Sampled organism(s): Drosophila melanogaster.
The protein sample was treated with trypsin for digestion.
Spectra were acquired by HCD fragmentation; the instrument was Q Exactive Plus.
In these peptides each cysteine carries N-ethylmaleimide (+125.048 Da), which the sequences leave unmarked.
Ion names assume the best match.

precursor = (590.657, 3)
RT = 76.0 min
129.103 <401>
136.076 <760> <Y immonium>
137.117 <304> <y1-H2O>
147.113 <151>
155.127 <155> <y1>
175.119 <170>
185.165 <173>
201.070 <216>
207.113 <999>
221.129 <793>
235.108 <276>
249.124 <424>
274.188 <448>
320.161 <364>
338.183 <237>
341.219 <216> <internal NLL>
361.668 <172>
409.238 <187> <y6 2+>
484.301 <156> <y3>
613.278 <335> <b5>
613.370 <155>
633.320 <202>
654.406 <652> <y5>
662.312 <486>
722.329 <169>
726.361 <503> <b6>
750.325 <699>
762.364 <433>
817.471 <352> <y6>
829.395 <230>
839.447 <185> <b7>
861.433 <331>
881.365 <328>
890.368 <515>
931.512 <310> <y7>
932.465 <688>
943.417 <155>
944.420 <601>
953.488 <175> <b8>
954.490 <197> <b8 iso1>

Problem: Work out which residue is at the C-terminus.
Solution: Lysine (K).

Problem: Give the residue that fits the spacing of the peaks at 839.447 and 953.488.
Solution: The gap equals 114.041 and corresponds to asparagine (N), which has a residue mass of 114.043.

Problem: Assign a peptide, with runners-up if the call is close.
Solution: M[Oxidation]THNLLLNYGLYR[Label:13C(6)15N(4)]K[Label:13C(6)15N(2)]
How sure: 0.98
Other possibilities: none